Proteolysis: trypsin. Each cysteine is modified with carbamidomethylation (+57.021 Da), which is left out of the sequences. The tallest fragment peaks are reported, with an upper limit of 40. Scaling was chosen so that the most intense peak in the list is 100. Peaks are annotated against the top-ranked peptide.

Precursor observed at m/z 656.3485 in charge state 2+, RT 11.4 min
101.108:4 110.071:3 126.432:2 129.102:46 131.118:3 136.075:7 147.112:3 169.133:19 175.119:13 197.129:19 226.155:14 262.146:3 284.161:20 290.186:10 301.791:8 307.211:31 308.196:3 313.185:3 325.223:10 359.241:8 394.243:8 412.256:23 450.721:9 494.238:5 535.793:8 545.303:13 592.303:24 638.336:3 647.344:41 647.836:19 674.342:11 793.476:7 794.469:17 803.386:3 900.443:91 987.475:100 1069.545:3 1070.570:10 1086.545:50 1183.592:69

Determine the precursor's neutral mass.
(m/z − 1.00728) × 2 = 1310.682 Da.

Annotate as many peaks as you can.
175.119 → y1 +R
359.241 → y3 +AL
545.303 → y5 +GE
674.342 → y6 +E
803.386 → y7 +E
900.443 → y8 +P
450.721 → y8²⁺
987.475 → y9 +S
494.238 → y9²⁺
1086.545 → y10 +V
1183.592 → y11 +P
592.303 → y11²⁺
226.155 → b2 +KP
325.223 → b3 +V
412.256 → b4 +S
307.211 → b3-H2O
308.196 → b3-NH3
394.243 → b4-H2O
101.108 → a1
647.344 → parent-H2O²⁺
647.836 → parent-NH3²⁺
169.133 → int. PV-CO
197.129 → int. PV
284.161 → int. PVS

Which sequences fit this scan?
1. KPVSPEEGEALR [99%]

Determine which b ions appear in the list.
b2, b3 and b4.

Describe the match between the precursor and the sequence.
The deviation from the calculated m/z of 656.3488 is -0.4 ppm.

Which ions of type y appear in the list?
y1, y3, y5, y6, y7, y8, y9, y10 and y11.

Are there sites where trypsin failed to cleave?
Missed cleavages: none.